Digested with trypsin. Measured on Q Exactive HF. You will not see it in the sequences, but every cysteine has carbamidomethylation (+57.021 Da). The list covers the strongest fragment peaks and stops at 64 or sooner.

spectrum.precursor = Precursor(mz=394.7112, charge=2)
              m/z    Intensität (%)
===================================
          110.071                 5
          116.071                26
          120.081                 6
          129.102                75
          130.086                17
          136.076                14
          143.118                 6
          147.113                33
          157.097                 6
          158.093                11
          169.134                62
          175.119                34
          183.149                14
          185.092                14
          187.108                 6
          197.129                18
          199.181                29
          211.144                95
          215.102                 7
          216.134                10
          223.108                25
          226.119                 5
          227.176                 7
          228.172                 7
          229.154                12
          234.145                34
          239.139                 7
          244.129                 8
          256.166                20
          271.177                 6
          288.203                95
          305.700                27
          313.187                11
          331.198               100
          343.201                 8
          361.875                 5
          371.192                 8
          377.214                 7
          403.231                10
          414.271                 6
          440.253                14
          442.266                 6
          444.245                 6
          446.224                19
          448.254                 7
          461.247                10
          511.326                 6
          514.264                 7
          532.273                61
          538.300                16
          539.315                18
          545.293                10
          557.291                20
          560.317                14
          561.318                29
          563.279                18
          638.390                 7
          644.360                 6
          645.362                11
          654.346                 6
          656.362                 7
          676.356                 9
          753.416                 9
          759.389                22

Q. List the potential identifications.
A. SPSVSPSK, probability 98%

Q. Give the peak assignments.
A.
* 147.113 = y(1)
* 234.145 = y(2)
* 331.198 = y(3)
* 185.092 = b(2)
* 371.192 = b(4)
* 129.102 = y(1)-H2O
* 130.086 = y(1)-NH3
* 216.134 = y(2)-H2O
* 313.187 = y(3)-H2O
* 157.097 = a(2)
* 244.129 = a(3)
* 343.201 = a(4)

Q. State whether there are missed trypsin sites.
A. No.

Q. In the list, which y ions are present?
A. y1, y2 and y3.